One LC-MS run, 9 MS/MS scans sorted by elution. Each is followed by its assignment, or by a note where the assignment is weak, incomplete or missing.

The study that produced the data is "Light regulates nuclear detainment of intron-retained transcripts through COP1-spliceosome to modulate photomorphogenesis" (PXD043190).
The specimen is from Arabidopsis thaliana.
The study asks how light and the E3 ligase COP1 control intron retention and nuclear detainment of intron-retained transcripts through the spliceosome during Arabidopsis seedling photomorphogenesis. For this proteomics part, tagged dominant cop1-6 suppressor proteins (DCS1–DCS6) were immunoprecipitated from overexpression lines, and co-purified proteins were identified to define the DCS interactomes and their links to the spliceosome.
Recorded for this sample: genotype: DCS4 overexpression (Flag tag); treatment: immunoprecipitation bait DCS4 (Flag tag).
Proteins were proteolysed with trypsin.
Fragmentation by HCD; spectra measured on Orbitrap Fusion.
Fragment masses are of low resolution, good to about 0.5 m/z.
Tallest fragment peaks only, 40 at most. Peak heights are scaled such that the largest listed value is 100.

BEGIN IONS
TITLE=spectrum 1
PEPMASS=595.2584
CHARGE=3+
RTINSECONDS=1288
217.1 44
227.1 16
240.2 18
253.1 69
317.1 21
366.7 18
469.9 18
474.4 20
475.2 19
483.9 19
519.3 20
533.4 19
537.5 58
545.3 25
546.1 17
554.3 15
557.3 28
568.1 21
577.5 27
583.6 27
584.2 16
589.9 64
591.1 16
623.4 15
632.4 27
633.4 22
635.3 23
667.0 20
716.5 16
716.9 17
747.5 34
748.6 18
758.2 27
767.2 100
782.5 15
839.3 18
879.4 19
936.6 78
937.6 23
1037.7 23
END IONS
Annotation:
y(2) 217.1
y(4) or y(9)++ 474.4
b(9)++ 483.9
b(10)++ 519.3
y(5) 545.3
y(6) 632.4
y(7) 747.5
y(7) isotope 748.6
b(10) 1037.7
Match: SPEPHDSSEADSAEKPT (fair)

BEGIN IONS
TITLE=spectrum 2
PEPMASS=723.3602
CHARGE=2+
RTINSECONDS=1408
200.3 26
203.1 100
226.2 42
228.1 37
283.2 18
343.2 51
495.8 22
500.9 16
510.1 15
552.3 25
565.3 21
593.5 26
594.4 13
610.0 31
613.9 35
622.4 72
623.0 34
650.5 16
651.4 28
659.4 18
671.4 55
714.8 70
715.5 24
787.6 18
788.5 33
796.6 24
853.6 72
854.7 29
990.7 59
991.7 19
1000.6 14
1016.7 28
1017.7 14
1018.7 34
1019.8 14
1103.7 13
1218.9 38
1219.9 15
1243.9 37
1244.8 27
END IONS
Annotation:
a(2) 200.3
b(3) 343.2
y(10)++ 495.8
b(10)++ 510.1
b(5) 593.5
b(5) isotope 594.4
y(12)++ 610.0
b(12)++ or a(6) 622.4
b(6) 650.5
y(7) 659.4
p-H2O++ 714.8
b(7) 787.6
y(8) 796.6
y(9) 853.6
y(9) isotope 854.7
y(10) 990.7
y(10) isotope 991.7
b(10)-H2O 1000.6
b(10) 1018.7
b(10) isotope 1019.8
y(11) 1103.7
y(12) 1218.9
y(12) isotope 1219.9
b(12) 1243.9
b(12) isotope 1244.8
Match: NIDLHGHSSGPKPS (firm)

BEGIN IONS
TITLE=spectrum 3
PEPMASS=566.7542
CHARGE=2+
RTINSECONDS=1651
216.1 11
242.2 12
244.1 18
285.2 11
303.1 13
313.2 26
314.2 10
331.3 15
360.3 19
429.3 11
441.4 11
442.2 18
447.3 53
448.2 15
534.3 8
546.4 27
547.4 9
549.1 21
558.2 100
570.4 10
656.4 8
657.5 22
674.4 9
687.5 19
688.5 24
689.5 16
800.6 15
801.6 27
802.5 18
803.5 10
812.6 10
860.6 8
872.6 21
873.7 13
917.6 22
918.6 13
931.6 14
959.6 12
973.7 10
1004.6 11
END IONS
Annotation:
b(2) 216.1
y(2)-H2O 285.2
y(2) 303.1
b(4)-NH3 313.2
y(3) 360.3
y(4)-H2O 429.3
b(5)-H2O 441.4
b(5)-NH3 442.2
y(4) 447.3
y(4) isotope 448.2
y(5) 546.4
y(5) isotope 547.4
p-H2O++ 558.2
y(6)-H2O 656.4
y(6) 674.4
y(7) 803.5
y(8) 860.6
y(9) 917.6
y(9) isotope 918.6
b(10)-H2O 959.6
y(10) 1004.6
Match: QSGGEQVSGFH (firm)

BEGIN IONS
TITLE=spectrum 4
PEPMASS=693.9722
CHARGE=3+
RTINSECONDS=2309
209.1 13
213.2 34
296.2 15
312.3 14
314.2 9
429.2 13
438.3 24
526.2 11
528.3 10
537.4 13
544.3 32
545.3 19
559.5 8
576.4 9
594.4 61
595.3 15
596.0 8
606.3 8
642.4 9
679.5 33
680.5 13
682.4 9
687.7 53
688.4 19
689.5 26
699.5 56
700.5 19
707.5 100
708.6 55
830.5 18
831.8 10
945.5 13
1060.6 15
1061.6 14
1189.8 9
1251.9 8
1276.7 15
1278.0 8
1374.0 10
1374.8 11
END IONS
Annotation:
b(2) 209.1
y(2) 213.2
y(3) 312.3
b(5) 438.3
y(5) 528.3
b(6) 537.4
b(12)-H2O++ 559.5
b(7)-H2O 576.4
b(7) 594.4
y(6) 642.4
a(8) 679.5
y(7)-NH3 or b(14)-H2O++ 682.4
y(13)++ 687.7
b(8)-H2O 689.5
y(7) 699.5
y(7) isotope 700.5
b(8) 707.5
b(8) isotope 708.6
y(8) 830.5
y(9) 945.5
y(10) 1060.6
y(12) 1276.7
Match: AHGTAVGLPSEDDMGNSEVGH (firm)

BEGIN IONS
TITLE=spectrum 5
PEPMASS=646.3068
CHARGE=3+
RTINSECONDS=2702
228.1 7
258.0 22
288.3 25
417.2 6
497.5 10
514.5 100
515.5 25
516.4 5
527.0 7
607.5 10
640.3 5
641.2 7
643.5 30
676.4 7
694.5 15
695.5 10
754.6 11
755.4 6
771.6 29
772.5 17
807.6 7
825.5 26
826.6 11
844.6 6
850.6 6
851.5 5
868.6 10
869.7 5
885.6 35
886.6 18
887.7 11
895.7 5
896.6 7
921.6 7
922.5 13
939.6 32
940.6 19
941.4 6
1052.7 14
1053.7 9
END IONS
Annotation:
y(4)++ 258.0
y(2) 288.3
y(4)-NH3 497.5
y(4) 514.5
y(4) isotope 515.5
b(9)++ 527.0
b(5) 607.5
y(5) 643.5
b(6)-H2O 676.4
b(6) 694.5
y(6)-NH3 754.6
y(6)-NH3 isotope 755.4
y(6) 771.6
y(6) isotope 772.5
b(7)-H2O 807.6
b(7) 825.5
b(7) isotope 826.6
y(7)-NH3 868.6
y(7)-NH3 isotope 869.7
y(7) 885.6
y(7) isotope 886.6
b(8)-H2O 921.6
b(8)-NH3 922.5
b(8) 939.6
b(8) isotope 940.6
b(9) 1052.7
b(9) isotope 1053.7
Match: KTDFDSMNLNQEPEIR (firm)

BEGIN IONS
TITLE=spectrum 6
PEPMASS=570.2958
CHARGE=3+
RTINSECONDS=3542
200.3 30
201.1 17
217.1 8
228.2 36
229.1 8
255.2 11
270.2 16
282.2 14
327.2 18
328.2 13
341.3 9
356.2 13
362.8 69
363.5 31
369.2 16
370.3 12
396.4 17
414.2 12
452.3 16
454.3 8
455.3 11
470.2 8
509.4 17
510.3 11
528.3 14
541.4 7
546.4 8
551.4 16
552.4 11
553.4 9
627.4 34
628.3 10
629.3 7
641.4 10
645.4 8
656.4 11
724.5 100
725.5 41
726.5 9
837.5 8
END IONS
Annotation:
a(2) 200.3
b(2) 228.2
y(2) 255.2
b(3) 327.2
y(3) 356.2
y(7)++ 362.8
b(4)-H2O 396.4
b(4) 414.2
y(4) 455.3
b(5)-H2O 509.4
y(6) 627.4
y(6) isotope 628.3
b(6) 656.4
y(7) 724.5
y(7) isotope 725.5
y(8) 837.5
Match: NIVSIETDLPGDVTVH (firm)

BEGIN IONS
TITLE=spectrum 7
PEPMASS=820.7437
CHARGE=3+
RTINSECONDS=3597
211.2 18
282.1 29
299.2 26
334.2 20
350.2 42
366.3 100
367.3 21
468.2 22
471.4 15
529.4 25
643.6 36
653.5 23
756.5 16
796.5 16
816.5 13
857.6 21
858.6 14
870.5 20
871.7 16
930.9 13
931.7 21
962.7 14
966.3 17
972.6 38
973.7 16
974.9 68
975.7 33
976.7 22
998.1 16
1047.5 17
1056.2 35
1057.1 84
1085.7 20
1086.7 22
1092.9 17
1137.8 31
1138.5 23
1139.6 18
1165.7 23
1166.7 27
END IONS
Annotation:
b(3) 350.2
y(3) 366.3
y(3) isotope 367.3
y(4) 529.4
y(5) 643.6
y(6) 756.5
y(7) 857.6
y(7) isotope 858.6
b(7) 870.5
y(8) 972.6
y(8) isotope 973.7
y(17)++ 974.9
y(18)++ 1056.2
y(9) 1085.7
y(19)++ 1137.8
b(10) 1165.7
Match: GEYYSNRPPTPLLDTINYPIH (firm)
Species: Arabidopsis thaliana

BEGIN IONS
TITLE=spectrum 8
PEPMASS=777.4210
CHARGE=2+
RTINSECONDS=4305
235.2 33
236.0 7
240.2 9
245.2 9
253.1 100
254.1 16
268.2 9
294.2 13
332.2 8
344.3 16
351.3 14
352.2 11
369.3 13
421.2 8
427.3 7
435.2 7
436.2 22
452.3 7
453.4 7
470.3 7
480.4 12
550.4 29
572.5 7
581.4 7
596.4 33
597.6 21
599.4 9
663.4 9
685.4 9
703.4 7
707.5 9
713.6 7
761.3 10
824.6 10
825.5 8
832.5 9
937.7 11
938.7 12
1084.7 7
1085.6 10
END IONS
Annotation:
y(2)-H2O 235.2
a(3) 240.2
y(2) 253.1
b(3) 268.2
b(4)-H2O 351.3
y(3) 352.2
b(4) 369.3
b(5)-H2O 452.3
b(5)-NH3 453.4
b(5) 470.3
y(5) 596.4
b(6)-H2O 599.4
y(6)-H2O 707.5
y(7) 824.6
y(8) 937.7
y(9) 1084.7
Match: GPITTFIVEPFVPH (firm)

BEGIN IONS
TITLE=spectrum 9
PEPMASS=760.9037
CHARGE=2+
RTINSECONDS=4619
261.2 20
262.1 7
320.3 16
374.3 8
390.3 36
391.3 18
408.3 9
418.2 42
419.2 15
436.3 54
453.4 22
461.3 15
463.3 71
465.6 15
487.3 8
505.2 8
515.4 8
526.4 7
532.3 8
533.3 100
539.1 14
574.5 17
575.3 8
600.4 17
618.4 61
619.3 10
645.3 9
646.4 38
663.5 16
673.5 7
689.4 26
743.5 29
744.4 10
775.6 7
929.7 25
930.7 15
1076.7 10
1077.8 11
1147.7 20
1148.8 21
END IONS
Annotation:
y(2) 261.2
b(4) 487.3
b(5) 574.5
b(5) isotope 575.3
b(8) 775.6
b(10) 929.7
b(10) isotope 930.7
b(11) 1076.7
y(12) or b(12) 1147.7
Match: LPYLSSGGPGFALLE (tentative)